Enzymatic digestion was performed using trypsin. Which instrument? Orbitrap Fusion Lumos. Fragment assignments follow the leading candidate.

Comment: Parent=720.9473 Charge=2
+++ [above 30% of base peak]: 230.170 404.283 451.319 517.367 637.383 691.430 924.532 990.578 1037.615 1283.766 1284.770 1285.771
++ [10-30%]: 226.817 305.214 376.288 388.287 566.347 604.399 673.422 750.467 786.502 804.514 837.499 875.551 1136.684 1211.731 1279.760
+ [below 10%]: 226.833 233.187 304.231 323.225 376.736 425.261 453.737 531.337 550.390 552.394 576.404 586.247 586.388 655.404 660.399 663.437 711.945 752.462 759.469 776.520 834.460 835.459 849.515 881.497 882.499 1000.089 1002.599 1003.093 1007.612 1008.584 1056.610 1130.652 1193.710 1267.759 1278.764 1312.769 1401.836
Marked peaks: y1 = 451.319, y2 = 566.347, y3 = 637.383, y4 = 750.467, y5 = 837.499, y6 = 924.532, y7 = 1037.615, b1 = 404.283, b2 = 517.367, b3 = 604.399, b4 = 691.430, b5 = 804.514, b6 = 875.551, b7 = 990.578, b3-H2O = 586.388, b4-H2O = 673.422, b5-H2O = 786.502, a1 = 376.288, a3 = 576.404, a4 = 663.437, a5 = 776.520, precursor-H2O^2 = 711.945, tag ion = 305.214
Leading candidate: [+304.2071]-VLSSIADK[+304.2071]
Probability: 0.99
Modified residues: a TMTpro tag on the N-terminus and a TMTpro tag on K8 | Formula: C52[13C]14H115N11[15N]4O19 | Precursor mass error: -3.1 ppm | Backbone bonds with an ion: 7 of 7